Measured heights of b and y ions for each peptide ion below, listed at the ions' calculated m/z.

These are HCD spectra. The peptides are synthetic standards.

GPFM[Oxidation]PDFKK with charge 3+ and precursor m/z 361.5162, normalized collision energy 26
[147.113, 16] [y1]
[155.081, 22] [b2]
[211.642, 61] [y3(2+)]
[275.208, 15] [y2]
[302.150, 15] [b3]
[317.682, 16] [y5(2+)]
[391.199, 13] [y6(2+)]
[422.276, 32] [y3]
[449.185, 10] [b4]
[464.733, 18] [y7(2+)]
[513.260, 4] [y8(2+)]
[537.303, 9] [y4]
[634.356, 100] [y5]
[781.391, 5] [y6]
[928.460, 1] [y7]

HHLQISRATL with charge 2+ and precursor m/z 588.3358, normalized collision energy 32
[233.150, 2] [y2]
[275.125, 71] [b2]
[388.209, 8] [b3]
[436.746, 4] [b7(2+)]
[516.268, 3] [b4]
[519.806, 88] [y9(2+)]
[522.789, 9] [b9(2+)]
[547.320, 10] [y5]
[629.352, 3] [b5]
[660.404, 13] [y6]
[788.462, 50] [y7]
[901.547, 100] [y8]
[1038.605, 20] [y9]

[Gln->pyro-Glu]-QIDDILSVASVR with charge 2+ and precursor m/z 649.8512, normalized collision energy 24
[175.119, 9] [y1]
[225.123, 3] [b2]
[274.187, 5] [y2]
[340.150, 3] [b3]
[361.219, 24] [y3]
[432.257, 54] [y4]
[455.177, 59] [b4]
[531.325, 25] [y5]
[568.261, 76] [b5]
[618.357, 96] [y6]
[681.345, 30] [b6]
[731.441, 100] [y7]
[768.377, 8] [b7]
[844.525, 7] [y8]
[938.483, 4] [b9]
[959.552, 2] [y9]

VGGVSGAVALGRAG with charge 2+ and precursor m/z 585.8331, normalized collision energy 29
[157.097, 11] [b2]
[214.119, 44] [b3]
[303.178, 3] [y3]
[313.187, 19] [b4]
[360.199, 30] [y4]
[400.219, 6] [b5]
[457.241, 3] [b6]
[473.283, 21] [y5]
[512.799, 3] [b12(2+)]
[528.278, 12] [b7]
[536.299, 1] [y13(2+)]
[544.320, 52] [y6]
[548.317, 1] [b13(2+)]
[627.346, 5] [b8]
[643.389, 37] [y7]
[698.383, 3] [b9]
[714.426, 16] [y8]
[771.447, 45] [y9]
[811.467, 1] [b10]
[858.479, 100] [y10]
[957.548, 3] [y11]
[1014.569, 5] [y12]
[1071.591, 10] [y13]

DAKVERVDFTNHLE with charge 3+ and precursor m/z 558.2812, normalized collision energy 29
[148.060, 100] [y1]
[187.071, 13] [b2]
[261.145, 41] [y2]
[315.166, 6] [b3]
[350.193, 5] [b6(2+)]
[398.203, 11] [y3]
[399.727, 5] [b7(2+)]
[414.235, 11] [b4]
[457.241, 22] [b8(2+)]
[512.246, 3] [y4]
[530.775, 3] [b9(2+)]
[543.277, 6] [b5]
[565.783, 4] [y9(2+)]
[581.299, 7] [b10(2+)]
[613.294, 6] [y5]
[630.304, 24] [y10(2+)]
[638.320, 46] [b11(2+)]
[679.839, 65] [y11(2+)]
[706.849, 54] [b12(2+)]
[743.886, 21] [y12(2+)]
[760.362, 7] [y6]
[779.405, 3] [y13(2+)]
[1275.633, 6] [b11]

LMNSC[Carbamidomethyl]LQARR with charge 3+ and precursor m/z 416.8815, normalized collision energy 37
[175.119, 100] [y1]
[245.132, 9] [b2]
[322.204, 7] [y5(2+)]
[359.175, 5] [b3]
[402.219, 11] [y6(2+)]
[445.735, 32] [y7(2+)]
[502.756, 68] [y8(2+)]
[530.316, 8] [y4]
[568.277, 53] [y9(2+)]
[643.400, 4] [y5]
[890.463, 3] [y7]
[1004.505, 4] [y8]